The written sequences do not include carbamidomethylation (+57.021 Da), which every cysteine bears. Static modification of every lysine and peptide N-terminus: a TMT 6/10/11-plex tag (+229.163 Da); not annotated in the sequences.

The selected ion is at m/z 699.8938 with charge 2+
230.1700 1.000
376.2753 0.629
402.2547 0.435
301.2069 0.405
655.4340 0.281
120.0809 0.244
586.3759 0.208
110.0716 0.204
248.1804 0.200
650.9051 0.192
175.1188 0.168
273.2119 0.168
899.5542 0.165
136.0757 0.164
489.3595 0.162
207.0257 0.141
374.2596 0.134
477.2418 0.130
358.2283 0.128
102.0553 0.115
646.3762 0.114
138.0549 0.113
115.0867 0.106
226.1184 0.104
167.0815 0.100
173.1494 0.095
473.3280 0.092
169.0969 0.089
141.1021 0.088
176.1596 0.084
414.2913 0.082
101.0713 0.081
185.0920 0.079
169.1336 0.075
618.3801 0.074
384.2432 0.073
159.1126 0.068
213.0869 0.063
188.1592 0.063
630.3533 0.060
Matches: {"ATPFPS[Phospho]LK": "99%"}
Share of listed intensity explained: 58%
Bonds covered: 5 of 7
Taxon: Homo sapiens
Order taken from the database: P3-F4, P5-S6
Annotated peaks:
230.17  tag ion
376.28  y1
402.25  b2
301.21  b1
655.43  y4-98
120.08  immonium F
650.91  prec-98(2+)
273.21  a1
899.55  y6-98
489.36  y2
374.26  a2
646.38  b4
618.38  a4
384.24  b2-18

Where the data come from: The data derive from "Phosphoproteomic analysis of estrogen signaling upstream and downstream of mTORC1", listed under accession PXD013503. In terms of species, the sample is from Homo sapiens. Experimental condition: strain: MCF-7; material: cells; mixed conditions: estrogen; estrogen plus rapamycin. Measurements were performed with Q Exactive as the instrument.